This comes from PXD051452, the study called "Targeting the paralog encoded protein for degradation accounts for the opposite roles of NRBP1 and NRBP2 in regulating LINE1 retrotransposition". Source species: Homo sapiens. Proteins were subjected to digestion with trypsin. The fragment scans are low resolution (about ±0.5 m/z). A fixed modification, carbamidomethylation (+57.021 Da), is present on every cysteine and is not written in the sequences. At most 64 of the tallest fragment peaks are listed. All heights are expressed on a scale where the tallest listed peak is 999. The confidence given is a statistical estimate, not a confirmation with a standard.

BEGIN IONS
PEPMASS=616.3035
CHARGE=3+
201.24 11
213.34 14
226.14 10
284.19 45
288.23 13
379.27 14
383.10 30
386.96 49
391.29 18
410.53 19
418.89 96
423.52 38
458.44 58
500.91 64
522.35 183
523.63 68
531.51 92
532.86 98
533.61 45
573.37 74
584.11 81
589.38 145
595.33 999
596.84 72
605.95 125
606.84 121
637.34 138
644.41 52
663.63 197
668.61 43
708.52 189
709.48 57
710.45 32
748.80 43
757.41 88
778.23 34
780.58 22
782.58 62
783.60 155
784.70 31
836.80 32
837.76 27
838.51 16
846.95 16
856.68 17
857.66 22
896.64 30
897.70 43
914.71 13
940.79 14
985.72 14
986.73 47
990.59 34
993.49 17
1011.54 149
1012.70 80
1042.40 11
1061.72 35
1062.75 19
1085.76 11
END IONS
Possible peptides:
1) (+26)-AGEVERDLDKADSM(ox)IR (confidence 85%)
Mods: an acetaldehyde adduct on the N-terminus and oxidation on M14
Calculated mass: 1845.8891 Da
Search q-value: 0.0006
Protein's organism: Homo sapiens
Measured neutral mass: 1845.889 Da
Residues whose order the peaks leave open: G2-E3, V4-E5, R6-D7, S13-M14, I15-R16
Fragment annotation: 522.35 is y4, 637.34 is y5, 708.52 is y6, 418.89 is y7 2+, 532.86 is y9 2+, 668.61 is y11 2+, 782.58 is y13 2+, 584.11 is y15 3+, 284.19 is b3, 783.60 is b7, 896.64 is b8, 1011.54 is b9, 605.95 is b11 2+, 663.63 is b12 2+, 780.58 is b14 2+, 596.84 is b11-H2O 2+, 709.48 is y6 M+1, 784.70 is b7 M+1, 1012.70 is b9 M+1